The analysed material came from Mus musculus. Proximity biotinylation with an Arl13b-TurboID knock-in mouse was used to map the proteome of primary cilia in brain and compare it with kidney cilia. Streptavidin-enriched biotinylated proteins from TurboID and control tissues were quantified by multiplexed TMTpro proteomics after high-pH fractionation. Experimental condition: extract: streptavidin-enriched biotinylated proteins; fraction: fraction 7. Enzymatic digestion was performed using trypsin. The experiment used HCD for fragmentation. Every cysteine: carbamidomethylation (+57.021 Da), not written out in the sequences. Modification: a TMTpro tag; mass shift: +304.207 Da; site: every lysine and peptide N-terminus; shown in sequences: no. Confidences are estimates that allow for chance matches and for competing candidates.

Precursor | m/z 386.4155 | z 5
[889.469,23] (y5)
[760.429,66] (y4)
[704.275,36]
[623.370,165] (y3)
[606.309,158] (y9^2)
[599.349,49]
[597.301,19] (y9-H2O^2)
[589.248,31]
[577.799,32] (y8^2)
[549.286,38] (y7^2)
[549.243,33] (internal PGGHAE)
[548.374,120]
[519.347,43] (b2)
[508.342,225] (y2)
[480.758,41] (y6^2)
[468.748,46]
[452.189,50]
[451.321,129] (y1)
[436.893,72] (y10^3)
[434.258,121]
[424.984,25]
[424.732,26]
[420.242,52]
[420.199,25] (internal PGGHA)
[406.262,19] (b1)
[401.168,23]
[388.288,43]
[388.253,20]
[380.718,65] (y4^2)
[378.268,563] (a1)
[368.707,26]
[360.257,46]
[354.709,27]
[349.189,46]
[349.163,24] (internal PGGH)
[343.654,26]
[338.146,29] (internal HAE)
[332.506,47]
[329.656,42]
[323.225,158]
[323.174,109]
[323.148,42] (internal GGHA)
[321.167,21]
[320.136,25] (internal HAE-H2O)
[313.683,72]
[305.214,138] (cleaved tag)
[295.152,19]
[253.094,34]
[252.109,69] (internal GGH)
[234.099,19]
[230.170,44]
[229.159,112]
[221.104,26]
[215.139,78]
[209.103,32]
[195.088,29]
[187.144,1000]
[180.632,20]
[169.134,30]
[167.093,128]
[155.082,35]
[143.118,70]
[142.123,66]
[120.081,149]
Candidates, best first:
1. TLTPGGHAEHDGK: 0.99
PTMs: only the fixed ones; Calculated mass: 1927.0409 Da; Matched intensity: 39%; Bonds covered: 12 of 12; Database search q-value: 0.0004; Protein match: Cysteine-rich protein 2 (Crip2, Q9DCT8); Protein positions: 38-50; Species: Mus musculus; Observed mass: 1927.041 Da